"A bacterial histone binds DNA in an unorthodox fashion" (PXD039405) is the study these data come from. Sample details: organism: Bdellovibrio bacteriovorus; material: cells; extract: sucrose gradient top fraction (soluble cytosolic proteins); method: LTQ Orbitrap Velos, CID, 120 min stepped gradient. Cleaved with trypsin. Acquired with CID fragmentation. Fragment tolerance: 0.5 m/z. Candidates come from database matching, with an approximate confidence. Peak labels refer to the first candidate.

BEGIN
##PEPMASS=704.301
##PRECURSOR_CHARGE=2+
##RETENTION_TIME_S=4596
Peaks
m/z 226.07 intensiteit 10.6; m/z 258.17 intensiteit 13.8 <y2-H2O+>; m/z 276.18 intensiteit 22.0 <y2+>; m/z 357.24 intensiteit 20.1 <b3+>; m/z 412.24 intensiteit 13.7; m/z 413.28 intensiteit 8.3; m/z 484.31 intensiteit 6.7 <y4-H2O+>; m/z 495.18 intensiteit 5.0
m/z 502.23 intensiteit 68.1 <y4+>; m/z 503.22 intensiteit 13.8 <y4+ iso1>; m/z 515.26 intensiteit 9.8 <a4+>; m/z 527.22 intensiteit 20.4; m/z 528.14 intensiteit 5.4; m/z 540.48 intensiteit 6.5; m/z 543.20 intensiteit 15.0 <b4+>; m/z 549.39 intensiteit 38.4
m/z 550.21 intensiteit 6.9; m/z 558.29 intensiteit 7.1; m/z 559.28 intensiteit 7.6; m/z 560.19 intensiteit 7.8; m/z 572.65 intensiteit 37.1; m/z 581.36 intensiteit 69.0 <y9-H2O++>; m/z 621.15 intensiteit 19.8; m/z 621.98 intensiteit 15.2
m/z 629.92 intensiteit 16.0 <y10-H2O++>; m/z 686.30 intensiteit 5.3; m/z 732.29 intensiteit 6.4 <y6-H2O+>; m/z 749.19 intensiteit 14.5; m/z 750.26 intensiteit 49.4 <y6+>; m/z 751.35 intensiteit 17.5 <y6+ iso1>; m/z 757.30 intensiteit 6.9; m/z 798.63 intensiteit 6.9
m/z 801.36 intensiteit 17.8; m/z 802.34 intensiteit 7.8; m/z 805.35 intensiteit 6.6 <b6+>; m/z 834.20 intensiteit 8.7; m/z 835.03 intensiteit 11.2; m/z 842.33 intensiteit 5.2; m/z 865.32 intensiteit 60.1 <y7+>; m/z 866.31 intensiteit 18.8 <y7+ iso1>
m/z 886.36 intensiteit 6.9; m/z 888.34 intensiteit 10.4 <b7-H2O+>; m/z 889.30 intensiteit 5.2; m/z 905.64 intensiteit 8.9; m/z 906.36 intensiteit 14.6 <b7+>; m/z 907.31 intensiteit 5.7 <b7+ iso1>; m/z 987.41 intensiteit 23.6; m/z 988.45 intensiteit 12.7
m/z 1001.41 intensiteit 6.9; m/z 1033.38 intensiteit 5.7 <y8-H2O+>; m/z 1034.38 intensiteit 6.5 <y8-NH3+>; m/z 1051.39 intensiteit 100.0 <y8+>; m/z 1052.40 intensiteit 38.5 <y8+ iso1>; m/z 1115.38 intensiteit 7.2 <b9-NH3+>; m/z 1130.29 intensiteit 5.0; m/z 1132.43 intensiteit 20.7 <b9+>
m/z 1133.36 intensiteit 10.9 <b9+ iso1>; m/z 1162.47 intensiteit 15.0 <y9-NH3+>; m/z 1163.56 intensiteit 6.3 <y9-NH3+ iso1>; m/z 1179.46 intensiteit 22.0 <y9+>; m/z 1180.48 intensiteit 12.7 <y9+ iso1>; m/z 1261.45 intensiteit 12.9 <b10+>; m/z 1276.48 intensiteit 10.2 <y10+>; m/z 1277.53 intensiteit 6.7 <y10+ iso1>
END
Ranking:
1) MPQWDM[Oxidation]TPEEK (0.99)
Modified residues: oxidation on M6 | Molecular formula: C60H90N14O21S2 | Calculated mass: 1406.5846 Da | Explained intensity: 66% | Bond coverage: 9 of 10 | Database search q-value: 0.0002 | Protein: LemA family protein (B9G79_12725, A0A1Z3NA67) | Location: 175-185 | Protein's organism: Bdellovibrio bacteriovorus | Residues the ladder does not order: P8-E9